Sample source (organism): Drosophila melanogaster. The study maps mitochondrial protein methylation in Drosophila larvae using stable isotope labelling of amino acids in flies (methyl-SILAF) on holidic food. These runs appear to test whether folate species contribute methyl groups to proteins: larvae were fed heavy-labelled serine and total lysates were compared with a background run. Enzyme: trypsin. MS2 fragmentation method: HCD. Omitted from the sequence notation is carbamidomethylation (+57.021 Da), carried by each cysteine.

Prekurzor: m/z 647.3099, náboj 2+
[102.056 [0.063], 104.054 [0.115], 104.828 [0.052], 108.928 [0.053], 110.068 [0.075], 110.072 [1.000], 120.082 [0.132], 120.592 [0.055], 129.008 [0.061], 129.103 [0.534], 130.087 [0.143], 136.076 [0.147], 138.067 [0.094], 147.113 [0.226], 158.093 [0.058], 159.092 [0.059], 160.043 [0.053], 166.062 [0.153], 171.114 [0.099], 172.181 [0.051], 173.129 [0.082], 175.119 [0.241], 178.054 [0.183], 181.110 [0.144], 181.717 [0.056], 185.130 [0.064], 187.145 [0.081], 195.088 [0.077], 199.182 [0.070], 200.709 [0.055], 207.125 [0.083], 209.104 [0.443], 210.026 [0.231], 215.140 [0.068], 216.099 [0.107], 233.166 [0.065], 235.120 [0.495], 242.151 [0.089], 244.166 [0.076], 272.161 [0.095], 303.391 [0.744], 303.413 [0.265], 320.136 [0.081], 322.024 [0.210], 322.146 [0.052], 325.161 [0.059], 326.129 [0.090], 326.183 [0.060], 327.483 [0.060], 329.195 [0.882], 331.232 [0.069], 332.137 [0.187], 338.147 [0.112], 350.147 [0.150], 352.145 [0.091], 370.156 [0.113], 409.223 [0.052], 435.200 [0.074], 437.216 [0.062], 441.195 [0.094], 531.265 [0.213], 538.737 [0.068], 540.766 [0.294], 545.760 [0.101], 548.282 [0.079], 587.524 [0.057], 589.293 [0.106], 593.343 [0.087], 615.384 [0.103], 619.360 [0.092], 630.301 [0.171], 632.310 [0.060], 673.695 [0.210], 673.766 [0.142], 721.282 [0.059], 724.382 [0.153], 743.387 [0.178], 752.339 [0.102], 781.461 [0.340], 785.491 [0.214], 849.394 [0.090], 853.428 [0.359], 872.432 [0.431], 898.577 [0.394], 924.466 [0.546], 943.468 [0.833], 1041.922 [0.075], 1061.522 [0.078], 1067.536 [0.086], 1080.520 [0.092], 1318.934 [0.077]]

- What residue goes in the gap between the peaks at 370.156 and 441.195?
  Taking the difference yields 71.039, in agreement with alanine (A), residue mass 71.037.

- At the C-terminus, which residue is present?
  Arginine, i.e. R.

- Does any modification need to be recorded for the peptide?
  No, nothing to report.

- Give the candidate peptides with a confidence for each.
  MTHAEMFGTIR (0.95)

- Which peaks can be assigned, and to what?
  175.12 y1, 593.34 y5, 724.38 y6, 853.43 y7, 924.47 y8, 1061.52 y9, 531.27 y9++, 370.16 b3, 441.20 b4, 158.09 y1-NH3, 352.15 b3-H2O, 272.16 GTI internal, 320.14 HAE-H2O internal, 338.15 HAE internal, 102.06 imm(E), 104.05 imm(M), 110.07 imm(H), 120.08 imm(F)
Further peaks fit a co-eluting peptide: DPHAELWDGPR, charge 2, m/z 646.80; its peaks: 329.20 y3, 350.15 b3, 630.30 y5, 743.39 y6, 849.39 b7, 872.43 y7, 943.47 y8, 1080.52 y9